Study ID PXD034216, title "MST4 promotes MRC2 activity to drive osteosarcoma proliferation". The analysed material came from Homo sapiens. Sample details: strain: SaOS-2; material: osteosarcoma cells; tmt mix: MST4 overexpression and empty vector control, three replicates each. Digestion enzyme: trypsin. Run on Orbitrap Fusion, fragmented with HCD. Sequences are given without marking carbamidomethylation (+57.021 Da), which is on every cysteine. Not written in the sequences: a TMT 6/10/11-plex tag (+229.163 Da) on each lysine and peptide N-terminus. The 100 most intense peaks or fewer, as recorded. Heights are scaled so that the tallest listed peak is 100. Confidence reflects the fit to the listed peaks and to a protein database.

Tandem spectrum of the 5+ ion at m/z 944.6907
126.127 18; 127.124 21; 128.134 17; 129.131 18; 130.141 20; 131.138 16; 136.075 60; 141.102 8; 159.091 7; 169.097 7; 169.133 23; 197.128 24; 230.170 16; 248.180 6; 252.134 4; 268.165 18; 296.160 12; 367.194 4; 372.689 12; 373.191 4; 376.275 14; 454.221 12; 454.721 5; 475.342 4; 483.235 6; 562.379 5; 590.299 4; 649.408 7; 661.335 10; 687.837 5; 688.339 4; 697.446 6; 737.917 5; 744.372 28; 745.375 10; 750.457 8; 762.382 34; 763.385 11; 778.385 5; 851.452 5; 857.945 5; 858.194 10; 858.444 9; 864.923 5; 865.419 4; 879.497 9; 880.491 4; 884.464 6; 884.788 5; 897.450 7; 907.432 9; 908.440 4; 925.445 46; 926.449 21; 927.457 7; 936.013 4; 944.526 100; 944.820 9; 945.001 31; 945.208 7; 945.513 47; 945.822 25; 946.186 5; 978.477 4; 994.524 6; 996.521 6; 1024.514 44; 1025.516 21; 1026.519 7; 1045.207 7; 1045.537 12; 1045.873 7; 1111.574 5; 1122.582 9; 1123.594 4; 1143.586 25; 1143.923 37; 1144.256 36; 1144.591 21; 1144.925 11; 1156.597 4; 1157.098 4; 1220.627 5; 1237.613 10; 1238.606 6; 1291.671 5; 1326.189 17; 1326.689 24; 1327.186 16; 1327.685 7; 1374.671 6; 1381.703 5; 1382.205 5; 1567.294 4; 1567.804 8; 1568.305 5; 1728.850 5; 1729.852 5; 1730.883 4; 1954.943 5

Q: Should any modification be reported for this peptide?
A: No, nothing to report.

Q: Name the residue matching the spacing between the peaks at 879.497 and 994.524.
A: Taking the difference yields 115.027, in agreement with aspartate (D), residue mass 115.027.

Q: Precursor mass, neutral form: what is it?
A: Mass (neutral) 4718.417 Da, computed as (m/z − 1.00728) × 5.

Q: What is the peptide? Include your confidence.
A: GSESATYVPVAPPTPAWQPEIKPEPAWHDQDETSSVK - near certain

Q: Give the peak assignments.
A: Y immonium (136.075); b(7) (925.445); b(8) (1024.514); y(26)^3+ iso1 (1143.923); y(26)^3+ iso2 (1144.256); b(6) (762.382); b(6)-H2O (744.372); y(26)^3+ (1143.586); int. VP (197.128); y(19)^2+ iso1 (1326.689); int. VP-CO (169.133); b(7) iso1 (926.449); reporter ion (127.124); b(8) iso1 (1025.516); y(26)^3+ iso3 (1144.591); reporter ion (130.141); reporter ion (126.127); int. PVA (268.165); reporter ion (129.131); reporter ion (128.134); y(19)^2+ (1326.189); y(19)^2+ iso2 (1327.186); reporter ion (131.138); intact tag (230.170); y(1) (376.275); int. PPT (296.160); y(23)^3+ iso1 (1045.537); b(6) iso1 (763.385); b(5) (661.335); y(9) (1237.613); b(6)-H2O iso1 (745.375); b(7)-H2O (907.432); y(8) (1122.582); y(6) (879.497); y(23)^2+ iso1 (1567.804); y(5) (750.457); int. AP-CO (141.102); int. AP (169.097); y(23)^3+ iso2 (1045.873); a(7) (897.450); b(7) iso2 (927.457); W immonium (159.091); y(4) (649.408); y(23)^3+ (1045.207); b(8) iso2 (1026.519); y(19)^2+ iso3 (1327.685); y(19)^3+ (884.464); y(7) (994.524); int. PEIK (697.446); int. PAWQ (483.235); y(10) (1374.671); a(8) (996.521); b(11) (1291.671); y(13)^2+ (864.923); y(23)^2+ iso2 (1568.305); y(10)^2+ (687.837); y(13) iso1 (1729.852); y(20)-NH3^2+ (1381.703); b(10) (1220.627); y(3) (562.379); y(13) (1728.850); y(15) (1954.943); y(20)-NH3^2+ iso1 (1382.205); y(13)^2+ iso1 (865.419); y(16)^2+ (1156.597); y(8) iso1 (1123.594); y(23)^2+ (1567.294); y(10)^2+ iso1 (688.339); y(16)^2+ iso1 (1157.098); int. APPT (367.194); b(7)-H2O iso1 (908.440); b(4) (590.299); y(2) (475.342)

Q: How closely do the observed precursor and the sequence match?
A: Since the calculated m/z is 944.6895, the error works out to +1.2 ppm.